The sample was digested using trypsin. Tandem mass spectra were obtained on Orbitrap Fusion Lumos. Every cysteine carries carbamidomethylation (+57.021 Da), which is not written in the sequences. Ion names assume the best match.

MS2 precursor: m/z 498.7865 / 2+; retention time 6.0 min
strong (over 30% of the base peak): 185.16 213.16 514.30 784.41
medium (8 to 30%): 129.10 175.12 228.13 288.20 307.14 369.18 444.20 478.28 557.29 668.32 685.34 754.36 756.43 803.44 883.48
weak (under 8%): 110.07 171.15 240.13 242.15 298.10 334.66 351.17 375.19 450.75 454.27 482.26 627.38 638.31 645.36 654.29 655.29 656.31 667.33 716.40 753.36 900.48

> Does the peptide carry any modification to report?
No, none to report.

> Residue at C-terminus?
Lysine [K].

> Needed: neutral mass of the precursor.
995.558 Da, calculated as (m/z − 1.00728) × 2.

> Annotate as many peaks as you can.
y(2) +CK = 307.14, y(3) +H = 444.20, y(4) +L = 557.29, y(5) +Q = 685.34, y(6) +V = 784.41, y(7) +V = 883.48, b(2) +LV = 213.16, y(1)-H2O = 129.10, y(5)-NH3 = 668.32, y(5)-NH3++ = 334.66, a(2) = 185.16, internal VQ = 228.13, internal QL = 242.15, internal HC = 298.10, internal VQLH = 478.28, immonium H = 110.07

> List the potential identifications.
LVVQLHCK (confidence 99%)

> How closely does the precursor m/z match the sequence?
theoretical_mz=498.7866; error=-0.2 ppm.

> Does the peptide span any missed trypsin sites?
No, none.

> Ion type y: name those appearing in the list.
y2, y3, y4, y5, y6 and y7.